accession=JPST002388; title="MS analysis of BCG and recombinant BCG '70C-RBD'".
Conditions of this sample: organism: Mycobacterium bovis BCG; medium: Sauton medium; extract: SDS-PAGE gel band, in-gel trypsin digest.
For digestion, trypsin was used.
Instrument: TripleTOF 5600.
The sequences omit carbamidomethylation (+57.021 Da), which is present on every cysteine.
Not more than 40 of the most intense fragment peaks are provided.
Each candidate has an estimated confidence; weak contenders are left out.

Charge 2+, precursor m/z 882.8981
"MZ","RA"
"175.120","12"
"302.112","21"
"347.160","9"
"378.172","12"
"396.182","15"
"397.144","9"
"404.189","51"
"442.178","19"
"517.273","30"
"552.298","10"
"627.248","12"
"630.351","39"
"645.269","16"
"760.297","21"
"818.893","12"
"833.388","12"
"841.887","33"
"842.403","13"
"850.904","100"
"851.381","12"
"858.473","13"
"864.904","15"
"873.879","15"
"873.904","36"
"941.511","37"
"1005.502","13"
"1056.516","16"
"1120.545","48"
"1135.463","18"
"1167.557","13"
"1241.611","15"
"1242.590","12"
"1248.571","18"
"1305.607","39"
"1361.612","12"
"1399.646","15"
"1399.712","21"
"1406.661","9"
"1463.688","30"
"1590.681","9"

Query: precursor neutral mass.
It is 1763.782 Da, since (m/z − 1.00728) × 2 gives that value.

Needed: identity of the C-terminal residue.
Arginine (R).

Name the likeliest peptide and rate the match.
GPM[+15.9949]GTGQDM[+15.9949]LDLLGGDR (confident, 99%)

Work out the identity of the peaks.
| m/z | ion |
|---|---|
| 175.12 | y1 |
| 302.11 | b3 |
| 404.19 | y4 |
| 442.18 | b5-H2O |
| 517.27 | y5 |
| 627.25 | b7-H2O |
| 630.35 | y6 |
| 645.27 | b7 |
| 760.30 | b8 |
| 850.90 | parent-CH4SO^2 |
| 858.47 | y8 |
| 873.90 | parent-H2O^2 |
| 941.51 | y9-CH4SO |
| 1005.50 | y9 |
| 1120.55 | y10 |
| 1241.61 | y12-CH4SO |
| 1248.57 | y11 |
| 1305.61 | y12 |
| 1361.61 | b13 |
| 1406.66 | y13 |
| 1463.69 | y14 |
| 1590.68 | b16 |

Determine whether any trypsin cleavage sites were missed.
No missed cleavages.